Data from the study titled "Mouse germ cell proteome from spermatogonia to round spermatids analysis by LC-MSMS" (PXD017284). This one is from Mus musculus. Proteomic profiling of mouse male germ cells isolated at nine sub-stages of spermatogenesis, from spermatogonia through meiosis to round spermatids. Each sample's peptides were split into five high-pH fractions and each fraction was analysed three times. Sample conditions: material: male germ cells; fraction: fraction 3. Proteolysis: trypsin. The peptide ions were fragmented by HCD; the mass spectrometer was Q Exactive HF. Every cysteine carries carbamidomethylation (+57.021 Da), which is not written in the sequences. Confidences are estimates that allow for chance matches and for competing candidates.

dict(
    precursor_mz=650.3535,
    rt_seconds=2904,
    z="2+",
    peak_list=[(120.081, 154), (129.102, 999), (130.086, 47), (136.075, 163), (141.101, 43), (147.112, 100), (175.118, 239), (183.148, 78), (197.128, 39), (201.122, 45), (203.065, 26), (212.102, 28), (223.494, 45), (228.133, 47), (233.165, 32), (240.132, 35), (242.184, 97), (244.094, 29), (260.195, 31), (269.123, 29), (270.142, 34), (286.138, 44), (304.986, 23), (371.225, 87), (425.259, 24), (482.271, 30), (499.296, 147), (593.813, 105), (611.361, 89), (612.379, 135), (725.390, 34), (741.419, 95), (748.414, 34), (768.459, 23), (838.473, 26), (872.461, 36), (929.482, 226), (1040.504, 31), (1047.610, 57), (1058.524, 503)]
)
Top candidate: IKEGMEIPNLR 0.99
Precursor error: -7.1 ppm; Share of listed intensity explained: 44%; Bonds covered: 8 of 10; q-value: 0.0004; Protein match: Vacuolar protein sorting-associated protein 41 homolog (Vps41, Q5KU39); Species: Mus musculus
Fragment matches: 175.118 -> y(1) | 212.102 -> int(PN) | 228.133 -> int(NL) | 242.184 -> b(2) | 371.225 -> b(3) | 482.271 -> y(4)-NH3 | 499.296 -> y(4) | 593.813 -> y(10)(2+) | 612.379 -> y(5) | 741.419 -> y(6) | 872.461 -> y(7) | 929.482 -> y(8) | 1040.504 -> y(9)-H2O | 1058.524 -> y(9)